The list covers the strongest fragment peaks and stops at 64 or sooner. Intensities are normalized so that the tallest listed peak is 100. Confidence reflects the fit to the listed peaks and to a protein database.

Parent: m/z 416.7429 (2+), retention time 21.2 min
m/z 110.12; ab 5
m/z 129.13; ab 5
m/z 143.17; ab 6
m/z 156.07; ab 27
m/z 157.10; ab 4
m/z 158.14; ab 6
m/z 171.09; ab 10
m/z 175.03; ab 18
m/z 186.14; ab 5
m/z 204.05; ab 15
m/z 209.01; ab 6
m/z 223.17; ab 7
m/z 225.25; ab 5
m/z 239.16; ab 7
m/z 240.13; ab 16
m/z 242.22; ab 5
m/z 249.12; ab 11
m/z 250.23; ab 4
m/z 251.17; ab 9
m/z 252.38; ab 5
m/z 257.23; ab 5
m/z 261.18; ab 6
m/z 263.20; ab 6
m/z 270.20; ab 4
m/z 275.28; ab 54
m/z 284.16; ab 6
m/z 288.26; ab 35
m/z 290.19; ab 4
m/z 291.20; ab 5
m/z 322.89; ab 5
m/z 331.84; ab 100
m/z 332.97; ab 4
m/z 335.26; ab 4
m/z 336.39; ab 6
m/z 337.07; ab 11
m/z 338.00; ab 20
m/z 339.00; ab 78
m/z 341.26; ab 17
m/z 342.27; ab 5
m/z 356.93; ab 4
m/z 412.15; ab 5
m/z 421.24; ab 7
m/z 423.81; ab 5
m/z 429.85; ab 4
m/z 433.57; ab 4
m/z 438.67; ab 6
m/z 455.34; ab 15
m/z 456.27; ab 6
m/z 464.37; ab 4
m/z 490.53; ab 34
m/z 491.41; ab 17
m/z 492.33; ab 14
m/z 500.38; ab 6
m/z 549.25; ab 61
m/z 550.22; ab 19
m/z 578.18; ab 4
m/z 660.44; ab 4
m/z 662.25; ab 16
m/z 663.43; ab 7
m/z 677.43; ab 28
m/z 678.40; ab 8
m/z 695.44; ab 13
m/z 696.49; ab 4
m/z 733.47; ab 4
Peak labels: 156.07 (y1 +H), 341.26 (y2 +K(+57.02)), 412.15 (y3 +A), 549.25 (y4 +H), 275.28 (y4++), 662.25 (y5 +L), 331.84 (y5++), 733.47 (y6 +A), 171.09 (b2 +VA), 284.16 (b3 +L), 421.24 (b4 +H), 492.33 (b5 +A), 677.43 (b6 +K(+57.02)), 660.44 (b6-NH3), 143.17 (a2), 110.12 (Imm-H), 550.22 (y4 isotope), 663.43 (y5 isotope), 678.40 (b6 isotope)
Peptide call: VALHAK(+57.02)H - high
Modifications: carbamidomethylation on K6
Elemental formula: C37H61N13O9
Calculated mass: 831.4715 Da
Error: -0.3 ppm
Cleavages seen: 6 of 6
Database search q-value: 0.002
Protein match: Putative glyoxalase (Bd1403, Q6MN58)
Position in protein: 115-121
Organism: Bdellovibrio bacteriovorus

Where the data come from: Conditions of this sample: organism: Bdellovibrio bacteriovorus; material: cells; extract: sucrose gradient top fraction (soluble cytosolic proteins); method: LTQ Orbitrap Velos, CID, 120 min stepped gradient. The proteins had been digested by trypsin. Tandem mass spectra were obtained by CID. Fragment m/z values are accurate only to about 0.5.